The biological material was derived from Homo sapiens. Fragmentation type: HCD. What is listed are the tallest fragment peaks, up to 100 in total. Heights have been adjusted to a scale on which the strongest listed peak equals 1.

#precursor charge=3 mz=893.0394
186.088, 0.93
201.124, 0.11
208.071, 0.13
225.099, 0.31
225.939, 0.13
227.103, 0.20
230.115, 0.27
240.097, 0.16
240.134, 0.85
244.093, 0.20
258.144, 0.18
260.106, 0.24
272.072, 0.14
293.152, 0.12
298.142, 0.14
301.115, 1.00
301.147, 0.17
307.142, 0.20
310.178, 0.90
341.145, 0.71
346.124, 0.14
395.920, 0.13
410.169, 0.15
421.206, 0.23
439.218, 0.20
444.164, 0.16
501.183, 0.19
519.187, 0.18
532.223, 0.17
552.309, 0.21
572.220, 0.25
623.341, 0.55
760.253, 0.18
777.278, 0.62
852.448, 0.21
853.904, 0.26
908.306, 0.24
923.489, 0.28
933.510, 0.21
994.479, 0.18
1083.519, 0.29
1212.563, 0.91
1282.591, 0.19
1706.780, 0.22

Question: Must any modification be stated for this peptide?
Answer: Yes, it is modified: carbamidomethylation on C15.

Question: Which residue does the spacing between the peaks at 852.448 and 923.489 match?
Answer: The two peaks differ by 71.041; this matches alanine (A), residue mass 71.037.

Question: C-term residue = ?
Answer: Y (tyrosine).

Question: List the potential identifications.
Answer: NADMSEEMQQDSVEC(cam)ATQALEKY
ID confidence: 99%
Also possible: none close

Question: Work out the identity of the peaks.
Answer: b2 at 186.088; internal-TQ at 230.115; internal-EK-H2O at 240.134; internal-QD at 244.093; internal-EK at 258.144; internal-MQ at 260.106; y2-NH3 at 293.152; b3 at 301.115; y2 at 310.178; internal-SEE at 346.124; y3-H2O at 421.206; y3 at 439.218; b5-H2O at 501.183; b5 at 519.187; y4 at 552.309; y5 at 623.341; b7-NH3 at 760.253; b7 at 777.278; y7 at 852.448; b8 at 908.306; y8 at 923.489; y9 at 1083.519; y10 at 1212.563

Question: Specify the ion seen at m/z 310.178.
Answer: It is y2 at m/z 310.178: the last 2 residues (KY), charge 1+.

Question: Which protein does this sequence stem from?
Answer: Dynein light chain 1, cytoplasmic (DYNLL1, P63167), residues 10 to 32.